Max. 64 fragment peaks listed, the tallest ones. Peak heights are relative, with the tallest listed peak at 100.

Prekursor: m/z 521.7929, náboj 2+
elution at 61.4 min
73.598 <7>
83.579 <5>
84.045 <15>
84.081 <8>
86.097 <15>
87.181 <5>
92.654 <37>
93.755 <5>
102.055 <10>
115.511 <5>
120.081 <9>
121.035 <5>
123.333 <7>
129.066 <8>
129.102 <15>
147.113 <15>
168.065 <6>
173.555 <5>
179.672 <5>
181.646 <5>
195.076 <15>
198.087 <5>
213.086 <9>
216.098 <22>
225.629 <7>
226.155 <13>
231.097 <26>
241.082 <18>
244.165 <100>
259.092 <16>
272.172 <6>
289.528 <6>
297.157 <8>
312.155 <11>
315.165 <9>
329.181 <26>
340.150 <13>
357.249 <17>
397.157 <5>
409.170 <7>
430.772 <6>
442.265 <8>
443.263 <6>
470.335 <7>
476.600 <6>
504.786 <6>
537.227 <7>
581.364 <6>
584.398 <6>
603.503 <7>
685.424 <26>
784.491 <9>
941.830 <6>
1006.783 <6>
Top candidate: EEVSQLLPK - 99%
Mods: none
Chemical formula: C46H79N11O16
Monoisotopic mass: 1041.5706 Da
Bond coverage: 6 of 8
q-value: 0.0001
Precursor neutral mass: 1041.571 Da
What each peak is: y2 244.165 | internal-SQL 329.181 | a2 231.097 | y6 685.424 | internal-SQ 216.098 | b2-H2O 241.082 | y3 357.249 | b2 259.092 | immonium L/I 86.097 | y1 147.113 | y1-H2O 129.102 | immonium E-H2O 84.045 | y2-H2O 226.155 | b3-H2O 340.150 | a1 102.055 | internal-VSQ 315.165 | y7 784.491 | immonium K-NH3 84.081 | internal-SQLL 442.265 | internal-VSQ-H2O 297.157 | y4 470.335 | y5-NH3 581.364 | internal-SQ-H2O 198.087

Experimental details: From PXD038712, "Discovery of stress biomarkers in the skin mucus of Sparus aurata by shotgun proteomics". The origin of the sample is Sparus aurata. Sample details: material: skin mucus; treatment: hypoxia. Proteolysis: trypsin. Tandem mass spectra were obtained on Q Exactive.